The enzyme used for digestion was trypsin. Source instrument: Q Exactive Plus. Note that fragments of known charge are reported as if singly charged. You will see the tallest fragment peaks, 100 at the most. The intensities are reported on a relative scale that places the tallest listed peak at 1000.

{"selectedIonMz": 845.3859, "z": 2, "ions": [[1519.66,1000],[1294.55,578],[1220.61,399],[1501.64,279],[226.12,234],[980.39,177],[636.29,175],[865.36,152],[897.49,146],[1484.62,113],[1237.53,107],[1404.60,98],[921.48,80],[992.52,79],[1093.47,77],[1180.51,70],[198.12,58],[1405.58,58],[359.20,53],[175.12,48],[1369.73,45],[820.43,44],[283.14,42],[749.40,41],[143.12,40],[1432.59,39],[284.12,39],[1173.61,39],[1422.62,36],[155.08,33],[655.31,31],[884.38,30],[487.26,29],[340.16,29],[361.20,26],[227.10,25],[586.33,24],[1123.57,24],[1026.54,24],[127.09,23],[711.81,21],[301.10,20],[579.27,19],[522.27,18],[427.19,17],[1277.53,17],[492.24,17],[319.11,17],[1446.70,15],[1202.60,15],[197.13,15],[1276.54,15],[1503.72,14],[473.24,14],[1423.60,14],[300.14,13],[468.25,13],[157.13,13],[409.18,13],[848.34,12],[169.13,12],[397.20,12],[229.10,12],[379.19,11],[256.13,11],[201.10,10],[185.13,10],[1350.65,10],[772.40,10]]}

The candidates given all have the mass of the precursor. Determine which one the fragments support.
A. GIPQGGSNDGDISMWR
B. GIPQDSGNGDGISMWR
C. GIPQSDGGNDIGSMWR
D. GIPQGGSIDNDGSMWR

D, which is GIPQGGSIDNDGSMWR. The matched b and y ions number 11 for A, 9 for B, 10 for C and 14 for D.

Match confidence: 0.99
Annotation:
a2: 143.12
y1: 175.12
internal PQ-CO: 198.12
internal PQ: 226.12
internal PQG: 283.14
internal PQGG: 340.16
y2: 361.20
internal PQGGS: 427.19
y3: 492.24
y4: 579.27
y5: 636.29
y13++: 711.81
y7-NH3: 848.34
y7: 865.36
y8: 980.39
y9: 1093.47
y10: 1180.51
y11: 1237.53
y12-H2O: 1276.54
y12-NH3: 1277.53
y12: 1294.55
y13-H2O: 1404.60
y13-NH3: 1405.58
y13: 1422.62
y14: 1519.66